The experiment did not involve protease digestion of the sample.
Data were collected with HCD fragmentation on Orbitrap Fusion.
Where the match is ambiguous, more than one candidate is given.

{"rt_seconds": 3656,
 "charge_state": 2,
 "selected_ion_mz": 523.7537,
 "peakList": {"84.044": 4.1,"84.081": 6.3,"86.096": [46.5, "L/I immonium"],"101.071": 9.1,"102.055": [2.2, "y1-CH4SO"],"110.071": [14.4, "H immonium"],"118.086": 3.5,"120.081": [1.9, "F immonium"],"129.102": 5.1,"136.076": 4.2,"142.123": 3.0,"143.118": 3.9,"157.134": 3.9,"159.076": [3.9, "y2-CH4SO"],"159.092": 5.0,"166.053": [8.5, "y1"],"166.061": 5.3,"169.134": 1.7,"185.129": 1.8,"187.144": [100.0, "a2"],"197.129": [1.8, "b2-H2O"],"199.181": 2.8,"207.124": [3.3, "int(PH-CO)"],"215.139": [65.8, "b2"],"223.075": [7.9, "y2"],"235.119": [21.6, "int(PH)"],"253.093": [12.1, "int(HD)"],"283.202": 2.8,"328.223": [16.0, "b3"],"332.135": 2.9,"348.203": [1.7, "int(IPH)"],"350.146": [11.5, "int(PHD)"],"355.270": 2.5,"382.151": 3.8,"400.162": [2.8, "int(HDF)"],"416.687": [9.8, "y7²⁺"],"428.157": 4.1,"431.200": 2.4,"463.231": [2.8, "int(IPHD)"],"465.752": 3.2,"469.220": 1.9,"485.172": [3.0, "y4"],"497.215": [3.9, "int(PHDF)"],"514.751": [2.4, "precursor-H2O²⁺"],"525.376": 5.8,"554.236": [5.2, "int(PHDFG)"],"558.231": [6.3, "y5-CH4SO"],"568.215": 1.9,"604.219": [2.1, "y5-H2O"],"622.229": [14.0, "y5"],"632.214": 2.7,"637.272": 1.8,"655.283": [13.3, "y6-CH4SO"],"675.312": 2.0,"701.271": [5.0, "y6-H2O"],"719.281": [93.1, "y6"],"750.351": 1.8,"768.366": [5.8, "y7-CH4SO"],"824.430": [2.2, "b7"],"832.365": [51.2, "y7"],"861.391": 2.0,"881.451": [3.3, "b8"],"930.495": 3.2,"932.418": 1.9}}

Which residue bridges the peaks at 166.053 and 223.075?
The interval measures 57.022 and matches glycine (G), residue mass 57.021.

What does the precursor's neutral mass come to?
1045.493 Da, where the mass equals 2 times (m/z − 1.00728).

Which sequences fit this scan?
TLIPHDFGM[+15.9949] [confident, 99%]